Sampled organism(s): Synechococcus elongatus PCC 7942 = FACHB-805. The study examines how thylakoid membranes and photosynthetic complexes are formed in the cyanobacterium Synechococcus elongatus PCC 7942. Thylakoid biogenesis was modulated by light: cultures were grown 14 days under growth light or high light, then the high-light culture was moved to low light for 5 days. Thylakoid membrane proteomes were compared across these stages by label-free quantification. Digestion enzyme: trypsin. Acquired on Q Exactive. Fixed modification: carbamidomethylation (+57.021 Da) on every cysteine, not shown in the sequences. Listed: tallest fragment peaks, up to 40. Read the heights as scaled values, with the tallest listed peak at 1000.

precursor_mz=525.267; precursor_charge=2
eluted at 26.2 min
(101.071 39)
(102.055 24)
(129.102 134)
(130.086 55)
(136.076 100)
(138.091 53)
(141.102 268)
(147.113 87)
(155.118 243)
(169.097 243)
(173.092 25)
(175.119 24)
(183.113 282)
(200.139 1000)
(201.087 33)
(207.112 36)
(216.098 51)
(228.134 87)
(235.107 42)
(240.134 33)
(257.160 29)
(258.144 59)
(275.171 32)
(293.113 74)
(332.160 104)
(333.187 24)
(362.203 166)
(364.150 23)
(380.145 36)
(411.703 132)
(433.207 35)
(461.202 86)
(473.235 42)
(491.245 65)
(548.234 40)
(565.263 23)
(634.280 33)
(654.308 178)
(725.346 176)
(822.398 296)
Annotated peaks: [(147.113, "y1"), (275.171, "y2"), (362.203, "y3"), (491.245, "y4"), (654.308, "y5"), (725.346, "y6"), (822.398, "y7"), (411.703, "y7(2+)"), (228.134, "b2"), (129.102, "y1-18"), (130.086, "y1-17"), (257.160, "y2-18"), (258.144, "y2-17"), (473.235, "y4-18"), (200.139, "a2"), (141.102, "int(PA-28)"), (169.097, "int(PA)"), (207.112, "int(AY-28)"), (216.098, "int(SQ)"), (235.107, "int(AY)"), (293.113, "int(YE)"), (332.160, "int(PAY)"), (364.150, "int(AYE)"), (380.145, "int(YES)"), (461.202, "int(PAYE)"), (548.234, "int(PAYES)"), (101.071, "immonium Q"), (102.055, "immonium E"), (136.076, "immonium Y")]
Interpretation: NLPAYESQK, 99%
Theoretical neutral mass: 1048.5189 Da
Bonds covered: 7 of 8
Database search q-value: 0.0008
Order taken from the database: N1-L2